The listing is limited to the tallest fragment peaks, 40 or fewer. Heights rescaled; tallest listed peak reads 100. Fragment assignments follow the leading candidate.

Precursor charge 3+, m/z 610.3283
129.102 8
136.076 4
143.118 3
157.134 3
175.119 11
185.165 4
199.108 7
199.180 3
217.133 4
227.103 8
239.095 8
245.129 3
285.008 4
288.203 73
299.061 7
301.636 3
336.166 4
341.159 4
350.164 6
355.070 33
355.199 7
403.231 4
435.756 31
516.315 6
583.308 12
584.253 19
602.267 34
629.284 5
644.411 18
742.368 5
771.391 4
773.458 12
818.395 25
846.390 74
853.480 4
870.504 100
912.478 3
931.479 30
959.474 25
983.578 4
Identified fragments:
mz,ion
175.119,y1
199.108,int(PE-CO)
217.133,int(PF-CO)
227.103,int(PE)
245.129,int(PF)
288.203,y2
301.636,b5++
341.159,b6-H2O++
350.164,b6++
355.199,int(PEK)
403.231,y3
435.756,y7++
516.315,y4
583.308,int(PEKLD)
584.253,b5-H2O
602.267,b5
644.411,y5
771.391,b13++
773.458,y6
818.395,a7
846.390,b7
853.480,y7-NH3
870.504,y7
931.479,a8
959.474,b8
Candidate: RDWGSPFIPEKLDLR
Conf.: confident
Modified residues: none
Elemental formula: C84H129N23O23
Calculated mass: 1827.9632 Da
Precursor error: -0.1 ppm
Share of listed intensity explained: 84%
Bond coverage: 10 of 14
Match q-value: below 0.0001
Source protein: FMN-dependent alpha-hydroxy acid dehydrogenase (FRAAL3579, Q0RJT8)
Observed mass: 1827.963 Da

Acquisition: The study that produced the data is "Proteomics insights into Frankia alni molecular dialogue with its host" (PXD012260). In terms of species, the sample is from Frankia alni ACN14a. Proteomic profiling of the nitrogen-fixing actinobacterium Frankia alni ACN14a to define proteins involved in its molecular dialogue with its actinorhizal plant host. Sample conditions: strain: ACN14a. The protease used was trypsin. The mass spectrometer was Q Exactive.